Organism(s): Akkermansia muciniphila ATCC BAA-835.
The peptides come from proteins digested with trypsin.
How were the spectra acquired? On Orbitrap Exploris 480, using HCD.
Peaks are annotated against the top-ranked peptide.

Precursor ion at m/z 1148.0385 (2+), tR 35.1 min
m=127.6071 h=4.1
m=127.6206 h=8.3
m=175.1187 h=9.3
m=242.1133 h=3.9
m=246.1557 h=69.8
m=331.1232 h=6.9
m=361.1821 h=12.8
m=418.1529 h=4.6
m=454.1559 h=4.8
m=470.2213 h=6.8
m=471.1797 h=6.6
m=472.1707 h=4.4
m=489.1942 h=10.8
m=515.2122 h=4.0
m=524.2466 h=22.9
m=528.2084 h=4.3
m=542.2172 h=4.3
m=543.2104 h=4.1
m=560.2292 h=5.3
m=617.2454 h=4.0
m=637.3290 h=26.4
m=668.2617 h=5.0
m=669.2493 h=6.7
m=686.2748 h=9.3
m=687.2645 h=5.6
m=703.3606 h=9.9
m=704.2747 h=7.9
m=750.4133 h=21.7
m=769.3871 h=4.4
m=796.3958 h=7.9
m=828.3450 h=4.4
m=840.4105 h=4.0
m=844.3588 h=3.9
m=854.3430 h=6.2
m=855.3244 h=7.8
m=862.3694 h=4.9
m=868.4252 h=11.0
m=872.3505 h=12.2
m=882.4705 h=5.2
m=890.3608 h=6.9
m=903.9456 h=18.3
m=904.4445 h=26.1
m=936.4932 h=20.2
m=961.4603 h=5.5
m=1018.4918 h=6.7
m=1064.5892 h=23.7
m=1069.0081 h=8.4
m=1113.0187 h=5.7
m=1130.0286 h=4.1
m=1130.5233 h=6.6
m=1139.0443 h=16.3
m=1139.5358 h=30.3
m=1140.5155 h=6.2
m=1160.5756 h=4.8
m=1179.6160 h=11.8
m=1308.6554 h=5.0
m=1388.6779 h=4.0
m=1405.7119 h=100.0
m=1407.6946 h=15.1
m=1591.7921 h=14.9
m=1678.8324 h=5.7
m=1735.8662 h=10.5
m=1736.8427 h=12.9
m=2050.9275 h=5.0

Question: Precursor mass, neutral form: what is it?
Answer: The neutral mass is 2294.062 Da, from (m/z − 1.00728) × 2.

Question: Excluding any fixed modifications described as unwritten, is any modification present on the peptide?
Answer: No, none to report.

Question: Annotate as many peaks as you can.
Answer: 175.1187 -> y1 +R, 246.1557 -> y2 +A, 361.1821 -> y3 +D, 524.2466 -> y4 +Y, 637.3290 -> y5 +L, 750.4133 -> y6 +L, 936.4932 -> y7 +W, 1064.5892 -> y8 +K, 1179.6160 -> y9 +D, 1308.6554 -> y10 +E, 1405.7119 -> y11 +P, 703.3606 -> y11²⁺, 1591.7921 -> y12 +W, 796.3958 -> y12²⁺, 1678.8324 -> y13 +S, 1735.8662 -> y14 +G, 868.4252 -> y14²⁺, 903.9456 -> y15²⁺ +A, 961.4603 -> y16²⁺ +D, 1018.4918 -> y17²⁺ +N, 1069.0081 -> y18²⁺ +T, 489.1942 -> b5, 560.2292 -> b6 +A, 617.2454 -> b7 +G, 704.2747 -> b8 +S, 890.3608 -> b9 +W, 1388.6779 -> y11-NH3, 242.1133 -> b3-H2O, 471.1797 -> b5-H2O, 472.1707 -> b5-NH3, 542.2172 -> b6-H2O, 543.2104 -> b6-NH3, 686.2748 -> b8-H2O, 687.2645 -> b8-NH3, 872.3505 -> b9-H2O, 862.3694 -> a9, 1139.0443 -> precursor-H2O²⁺, 1139.5358 -> precursor-NH3²⁺, 331.1232 -> internal-TND, 470.2213 -> internal-PEDK, 528.2084 -> internal-WPED, 769.3871 -> internal-PEDKWL, 904.4445 -> y15²⁺ M+1

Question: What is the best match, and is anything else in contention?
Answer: ASTNDAGSWPEDKWLLYDAR (99%)

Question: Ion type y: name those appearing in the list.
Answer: y1, y2, y3, y4, y5, y6, y7, y8, y9, y10, y11, y12, y13, y14, y15, y16, y17 and y18.

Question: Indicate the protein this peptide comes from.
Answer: exo-alpha-sialidase (Amuc_1835, B2UN42), residues 612 to 631.

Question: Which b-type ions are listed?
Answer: b5, b6, b7, b8 and b9.